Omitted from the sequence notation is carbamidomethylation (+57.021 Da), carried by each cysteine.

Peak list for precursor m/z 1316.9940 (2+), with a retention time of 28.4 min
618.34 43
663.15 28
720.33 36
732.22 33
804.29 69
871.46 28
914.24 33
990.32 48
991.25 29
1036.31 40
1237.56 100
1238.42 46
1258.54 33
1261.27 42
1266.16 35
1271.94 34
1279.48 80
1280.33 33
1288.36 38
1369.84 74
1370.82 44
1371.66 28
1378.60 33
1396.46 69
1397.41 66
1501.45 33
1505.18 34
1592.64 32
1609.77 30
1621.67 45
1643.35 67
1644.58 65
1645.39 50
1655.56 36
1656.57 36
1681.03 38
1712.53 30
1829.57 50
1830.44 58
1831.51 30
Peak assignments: 1237.56 -> y12, 804.29 -> b6, 1396.46 -> b11, 1397.41 -> b11 isotope, 1830.44 -> y17 isotope, 1829.57 -> y17, 990.32 -> b8, 1238.42 -> y12 isotope, 618.34 -> b4, 1655.56 -> b14, 1656.57 -> b14 isotope, 720.33 -> y7, 991.25 -> b8 isotope
Peptide: WRCDADADCMDGSDEEACGTGVR
Probability: 90%
Mods: only the fixed ones
Elemental formula: C100H153N33O43S4
Calculated monoisotopic mass: 2631.9683 Da
Matched intensity: 39%
Bond coverage: 6 of 22
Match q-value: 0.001
Protein match: Prolow-density lipoprotein receptor-related protein 1 (Lrp1, Q91ZX7)

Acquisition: Organism: Mus musculus. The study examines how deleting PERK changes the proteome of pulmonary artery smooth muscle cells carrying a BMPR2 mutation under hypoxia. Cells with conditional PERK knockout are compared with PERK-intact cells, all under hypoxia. Digested with trypsin. Acquisition was done on Orbitrap Fusion ETD. MS2 resolution: low (0.5 m/z tolerance).